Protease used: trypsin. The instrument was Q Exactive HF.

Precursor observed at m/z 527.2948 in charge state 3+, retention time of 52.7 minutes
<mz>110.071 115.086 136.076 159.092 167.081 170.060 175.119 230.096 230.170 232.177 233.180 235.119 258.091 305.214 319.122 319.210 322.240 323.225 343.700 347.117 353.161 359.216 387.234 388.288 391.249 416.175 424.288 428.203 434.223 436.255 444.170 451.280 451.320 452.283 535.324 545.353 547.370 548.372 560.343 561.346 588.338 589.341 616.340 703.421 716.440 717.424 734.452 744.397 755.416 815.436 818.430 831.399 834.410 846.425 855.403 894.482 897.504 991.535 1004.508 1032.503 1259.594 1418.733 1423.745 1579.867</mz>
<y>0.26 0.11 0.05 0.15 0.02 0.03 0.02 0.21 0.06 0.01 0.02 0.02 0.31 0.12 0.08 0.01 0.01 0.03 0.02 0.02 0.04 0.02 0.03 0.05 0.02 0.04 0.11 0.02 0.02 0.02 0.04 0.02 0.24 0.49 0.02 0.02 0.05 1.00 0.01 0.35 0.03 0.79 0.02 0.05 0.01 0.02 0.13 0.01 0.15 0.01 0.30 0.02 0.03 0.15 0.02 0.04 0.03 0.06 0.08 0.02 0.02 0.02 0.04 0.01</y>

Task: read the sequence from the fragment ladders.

Taking the precursor at m/z 527.2948 with its charge of 3+, we get a neutral mass of 1578.863 Da.

y series read C-terminus first; origin at water plus a proton (19.018):
y1 451.320: +432.302 = K(+304.21)
y2 548.372: +97.052 = P
y3 734.452: +186.080 = W
y4 894.482: +160.030 = C(+57.02)
y5 991.535: +97.053 = P
End of the y ladder to MH+: 588.33 = a gap (could be F + H, after taking off the terminal +304.21, in either order)

Starting from a proton (1.007), the b series reads from the N-terminus:
b1 452.283: +451.276 = F with the terminal +304.21
b2 589.341: +137.058 = H
b4 846.425: +257.084 = a gap (could be C(+57.02) + P, or E + Q, in either order)
b5 1032.503: +186.078 = W
Step from the final b ion to the whole peptide (MH+ - H2O): 529.36 = a gap (could be K(+304.21) + P, in either order)

Matched peptide: (+304.21)-FHPC(+57.02)WPK(+304.21). Calculated mass: 1578.863 Da.

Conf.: 99%
Ions assigned:
110.07,imm(H)
159.09,imm(W)
230.10,int. PC(+57.02)-CO
235.12,int. HP
258.09,int. PC(+57.02)
305.21,cleaved tag
319.12,int. C(+57.02)W-CO
343.70,b3(2+)
347.12,int. C(+57.02)W
359.22,y3-NH3(2+)
424.29,a1
444.17,int. PC(+57.02)W
451.32,y1
452.28,b1
548.37,y2
561.35,a2
589.34,b2
716.44,y3-H2O
717.42,y3-NH3
734.45,y3
818.43,a4
846.43,b4
894.48,y4
991.54,y5
1004.51,a5
1032.50,b5
1579.87,prec